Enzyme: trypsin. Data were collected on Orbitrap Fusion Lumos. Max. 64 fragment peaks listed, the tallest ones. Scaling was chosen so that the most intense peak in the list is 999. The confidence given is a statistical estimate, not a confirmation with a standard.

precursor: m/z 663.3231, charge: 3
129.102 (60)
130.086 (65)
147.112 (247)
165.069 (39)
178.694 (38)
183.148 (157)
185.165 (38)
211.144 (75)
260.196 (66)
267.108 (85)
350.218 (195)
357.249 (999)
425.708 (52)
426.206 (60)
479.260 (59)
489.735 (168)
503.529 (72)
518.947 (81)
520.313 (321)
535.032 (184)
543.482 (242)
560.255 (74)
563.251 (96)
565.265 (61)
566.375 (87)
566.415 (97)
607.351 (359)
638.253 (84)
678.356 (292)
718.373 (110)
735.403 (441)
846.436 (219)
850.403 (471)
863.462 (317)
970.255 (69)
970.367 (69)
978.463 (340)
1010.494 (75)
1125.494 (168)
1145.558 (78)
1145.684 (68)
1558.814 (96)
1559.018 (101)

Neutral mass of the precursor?
Neutral mass: 1986.947 Da; formula: (m/z − 1.00728) × 3.

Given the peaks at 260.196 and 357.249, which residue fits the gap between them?
The match is proline (P): gap 97.053, residue mass 97.053.

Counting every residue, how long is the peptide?
Residue count: 17.

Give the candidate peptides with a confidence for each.
IVHEQAGDQM[Oxidation]QQSYPIK
ID confidence: high

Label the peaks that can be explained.
129.102: y1-H2O
130.086: y1-NH3
147.112: y1
183.148: int PI-CO
185.165: a2
211.144: int PI
260.196: y2
267.108: int HE
350.218: b3
357.249: y3
425.708: b8^2+
479.260: b4
489.735: b9^2+
520.313: y4
563.251: b10^2+
678.356: b6
718.373: y6-NH3
735.403: y6
846.436: y7-NH3
850.403: b8
863.462: y7
978.463: b9
1010.494: y8
1125.494: b10

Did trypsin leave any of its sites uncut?
Zero missed sites.

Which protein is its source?
Sec61 alpha family protein (SS50377_18539, V6LCR0), residues 269 to 285; number of other genes with the same peptide: 1.

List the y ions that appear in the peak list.
y1, y2, y3, y4, y6, y7 and y8.

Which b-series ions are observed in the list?
b3, b4, b6, b8, b9 and b10.